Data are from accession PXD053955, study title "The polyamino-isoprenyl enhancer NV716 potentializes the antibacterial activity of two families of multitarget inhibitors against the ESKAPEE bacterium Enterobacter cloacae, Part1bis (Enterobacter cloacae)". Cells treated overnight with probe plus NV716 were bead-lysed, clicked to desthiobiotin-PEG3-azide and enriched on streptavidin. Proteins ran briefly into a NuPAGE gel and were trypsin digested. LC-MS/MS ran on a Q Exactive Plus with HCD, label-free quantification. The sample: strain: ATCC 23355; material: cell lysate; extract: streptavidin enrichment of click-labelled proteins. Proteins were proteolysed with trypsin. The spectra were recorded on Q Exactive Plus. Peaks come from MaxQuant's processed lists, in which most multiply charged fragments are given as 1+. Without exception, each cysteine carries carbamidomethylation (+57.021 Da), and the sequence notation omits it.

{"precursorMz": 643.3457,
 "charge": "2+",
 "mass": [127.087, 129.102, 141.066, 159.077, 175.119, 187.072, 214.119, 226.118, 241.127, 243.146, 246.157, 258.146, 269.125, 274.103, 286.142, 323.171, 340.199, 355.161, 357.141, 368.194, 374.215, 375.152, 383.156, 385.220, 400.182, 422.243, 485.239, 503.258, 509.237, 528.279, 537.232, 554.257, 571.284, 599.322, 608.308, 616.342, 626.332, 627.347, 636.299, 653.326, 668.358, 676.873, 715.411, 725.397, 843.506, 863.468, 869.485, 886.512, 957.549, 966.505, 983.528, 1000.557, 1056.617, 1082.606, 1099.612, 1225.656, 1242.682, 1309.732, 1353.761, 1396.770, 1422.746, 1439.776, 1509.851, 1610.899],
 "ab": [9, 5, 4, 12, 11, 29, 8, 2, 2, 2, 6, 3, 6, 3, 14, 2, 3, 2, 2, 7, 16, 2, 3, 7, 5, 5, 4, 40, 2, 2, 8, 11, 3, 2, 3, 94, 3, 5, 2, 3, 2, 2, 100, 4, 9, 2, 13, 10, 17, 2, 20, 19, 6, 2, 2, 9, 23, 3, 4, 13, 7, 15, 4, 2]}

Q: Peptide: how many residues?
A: Peptide length = 11 residues.

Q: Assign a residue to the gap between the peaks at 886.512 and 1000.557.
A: Subtraction gives 114.045, which matches the residue mass of asparagine (N) (114.043).

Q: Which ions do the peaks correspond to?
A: 175.119: y1, 246.157: y2, 374.215: y3, 503.258: y4, 616.342: y5, 715.411: y6, 886.512: y7, 1000.557: y8, 187.072: b2, 286.142: b3, 400.182: b4, 571.284: b5, 869.485: y7-NH3, 983.528: y8-NH3, 1082.606: y9-NH3, 383.156: b4-NH3, 554.257: b5-NH3, 653.326: b6-NH3, 159.077: a2, 258.146: a3, 214.119: internal VN, 385.220: internal VNK(+43.01)

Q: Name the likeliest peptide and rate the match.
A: GEVNK(+43.01)VIEQAR [very likely]

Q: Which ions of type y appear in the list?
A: y1, y2, y3, y4, y5, y6, y7 and y8.

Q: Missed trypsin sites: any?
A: Count: 0.

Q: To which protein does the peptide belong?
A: Isoleucine--tRNA ligase (ileS, A0A7H8U9I7), residues 817 to 827.